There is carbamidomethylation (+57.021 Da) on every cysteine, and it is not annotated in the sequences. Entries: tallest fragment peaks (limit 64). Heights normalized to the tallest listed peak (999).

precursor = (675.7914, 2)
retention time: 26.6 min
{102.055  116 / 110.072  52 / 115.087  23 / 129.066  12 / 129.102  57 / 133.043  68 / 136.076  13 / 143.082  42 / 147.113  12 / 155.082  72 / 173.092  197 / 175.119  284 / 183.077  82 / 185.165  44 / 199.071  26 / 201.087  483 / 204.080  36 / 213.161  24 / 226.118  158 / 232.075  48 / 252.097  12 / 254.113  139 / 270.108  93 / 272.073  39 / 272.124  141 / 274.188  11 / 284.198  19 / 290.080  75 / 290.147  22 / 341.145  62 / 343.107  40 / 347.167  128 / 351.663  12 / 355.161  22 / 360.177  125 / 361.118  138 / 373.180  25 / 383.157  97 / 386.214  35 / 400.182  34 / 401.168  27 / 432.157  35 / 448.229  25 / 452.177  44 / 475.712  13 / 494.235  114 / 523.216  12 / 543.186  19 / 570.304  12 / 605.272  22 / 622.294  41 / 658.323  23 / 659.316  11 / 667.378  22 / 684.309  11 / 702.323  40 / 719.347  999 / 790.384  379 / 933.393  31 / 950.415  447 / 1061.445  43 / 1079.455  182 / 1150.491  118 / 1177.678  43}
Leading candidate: EAAECAPQFGDR [very high]
Chemical formula: C55H83N17O21S
Theoretical neutral mass: 1349.5670 Da
Error: +0.9 ppm
Intensity explained: 85%
Source protein: Delta-aminolevulinic acid dehydratase (hemB, Q0RS14)
Protein positions: 188-199
Taxon: Frankia alni
Residues the ladder does not order: E1-A2
Labelled peaks:
| m/z | ion |
|---|---|
| 102.055 | a1 |
| 115.087 | internal-AA-CO |
| 133.043 | imm C(cam) |
| 143.082 | internal-AA |
| 173.092 | a2 |
| 175.119 | y1 |
| 183.077 | b2-H2O |
| 201.087 | b2 |
| 204.080 | internal-CA-CO |
| 226.118 | internal-PQ |
| 232.075 | internal-CA |
| 254.113 | b3-H2O |
| 272.124 | b3 |
| 290.080 | internal-EC |
| 290.147 | y2 |
| 343.107 | internal-AEC-H2O |
| 347.167 | y3 |
| 351.663 | y6-NH3 2+ |
| 360.177 | y6 2+ |
| 361.118 | internal-AEC |
| 383.157 | b4-H2O |
| 401.168 | b4 |
| 432.157 | internal-AAEC |
| 475.712 | y8 2+ |
| 494.235 | y4 |
| 543.186 | b5-H2O |
| 605.272 | y5-NH3 |
| 622.294 | y5 |
| 702.323 | y6-NH3 |
| 719.347 | y6 |
| 790.384 | y7 |
| 933.393 | y8-NH3 |
| 950.415 | y8 |
| 1061.445 | b10 |
| 1079.455 | y9 |
| 1150.491 | y10 |

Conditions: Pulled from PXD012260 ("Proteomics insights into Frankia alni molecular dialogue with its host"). Derived from Frankia alni ACN14a. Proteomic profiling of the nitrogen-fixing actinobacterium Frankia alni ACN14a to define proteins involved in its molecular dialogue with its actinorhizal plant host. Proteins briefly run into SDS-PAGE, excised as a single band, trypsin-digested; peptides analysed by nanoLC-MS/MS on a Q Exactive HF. Conditions of this sample: strain: ACN14a. Protease used: trypsin.